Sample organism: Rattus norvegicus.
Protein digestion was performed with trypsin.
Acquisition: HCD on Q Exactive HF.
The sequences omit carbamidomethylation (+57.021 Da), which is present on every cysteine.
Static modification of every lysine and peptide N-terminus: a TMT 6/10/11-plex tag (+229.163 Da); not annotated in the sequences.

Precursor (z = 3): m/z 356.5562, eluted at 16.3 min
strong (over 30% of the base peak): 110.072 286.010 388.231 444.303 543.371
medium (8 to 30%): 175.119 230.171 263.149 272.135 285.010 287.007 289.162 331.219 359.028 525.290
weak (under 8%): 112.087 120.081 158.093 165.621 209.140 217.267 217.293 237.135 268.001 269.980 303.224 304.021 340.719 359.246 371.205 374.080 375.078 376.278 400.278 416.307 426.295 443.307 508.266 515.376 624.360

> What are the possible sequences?
* TLVHVNR [99%]

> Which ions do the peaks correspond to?
y(1) = 175.119, y(2) = 289.162, y(3) = 388.231, y(4) = 525.290, y(4)²⁺ = 263.149, y(5) = 624.360, b(1) = 331.219, b(2) = 444.303, b(3) = 543.371, b(4)²⁺ = 340.719, y(1)-NH3 = 158.093, y(2)-NH3 = 272.135, y(3)-NH3 = 371.205, y(4)-NH3 = 508.266, b(2)-H2O = 426.295, a(1) = 303.224, a(2) = 416.307, a(3) = 515.376, int(VH-CO) = 209.140, int(VH) = 237.135, immonium H = 110.072, immonium R-NH3 = 112.087, intact tag = 230.171

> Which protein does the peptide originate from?
Bifunctional glutamate/proline--tRNA ligase (Eprs1, A0A8I6GJ92), residues 143 to 149 (shared; other genes: 1).

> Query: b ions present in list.
b1, b2, b3 and b4.

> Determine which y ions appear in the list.
y1, y2, y3, y4 and y5.